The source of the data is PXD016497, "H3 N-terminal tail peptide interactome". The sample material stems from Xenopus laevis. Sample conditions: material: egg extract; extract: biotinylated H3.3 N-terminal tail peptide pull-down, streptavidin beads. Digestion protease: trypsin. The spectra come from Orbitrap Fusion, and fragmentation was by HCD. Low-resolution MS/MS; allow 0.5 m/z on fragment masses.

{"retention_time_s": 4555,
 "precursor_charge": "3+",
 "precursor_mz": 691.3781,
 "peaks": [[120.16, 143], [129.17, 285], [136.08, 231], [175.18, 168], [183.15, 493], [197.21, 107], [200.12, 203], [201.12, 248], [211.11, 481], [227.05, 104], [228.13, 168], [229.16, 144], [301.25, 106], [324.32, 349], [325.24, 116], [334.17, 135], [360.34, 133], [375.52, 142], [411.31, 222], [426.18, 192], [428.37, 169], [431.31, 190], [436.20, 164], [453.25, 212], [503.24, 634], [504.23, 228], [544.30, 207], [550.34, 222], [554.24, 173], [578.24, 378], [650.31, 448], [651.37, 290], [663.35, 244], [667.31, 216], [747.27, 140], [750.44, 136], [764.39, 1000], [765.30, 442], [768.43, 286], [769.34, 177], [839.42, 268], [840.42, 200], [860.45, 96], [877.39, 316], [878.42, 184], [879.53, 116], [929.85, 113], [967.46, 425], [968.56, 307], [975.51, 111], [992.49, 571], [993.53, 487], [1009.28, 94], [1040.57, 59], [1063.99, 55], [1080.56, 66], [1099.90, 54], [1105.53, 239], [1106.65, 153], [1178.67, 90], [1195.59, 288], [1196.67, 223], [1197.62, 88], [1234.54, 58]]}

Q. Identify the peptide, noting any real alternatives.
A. KPVNDITAQLDINFGSLAR - 0.99

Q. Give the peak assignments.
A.
  120.16 immonium F
  175.18 y1+
  228.13 y2-H2O+
  334.17 b6++
  503.24 y5+
  504.23 y5+ isotope
  544.30 y10-H2O++
  554.24 b5+
  650.31 y6+
  667.31 b6+
  750.44 b7-H2O+
  764.39 y7+
  765.30 y7+ isotope
  768.43 b7+
  769.34 b7+ isotope
  839.42 b8+
  860.45 y8-NH3+
  877.39 y8+
  878.42 y8+ isotope
  967.46 b9+
  968.56 b9+ isotope
  992.49 y9+
  1080.56 b10+
  1105.53 y10+
  1106.65 y10+ isotope
  1195.59 b11+
  1196.67 b11+ isotope

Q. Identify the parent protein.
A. Intracellular hyaluronan-binding protein 4.S (habp4.S, Q6NRY1), residues 317 to 335; the same sequence is also encoded elsewhere (other genes: 1).

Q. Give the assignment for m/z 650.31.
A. Peak at m/z 650.31, assigned y6+: the last 6 residues (FGSLAR), charge 1+.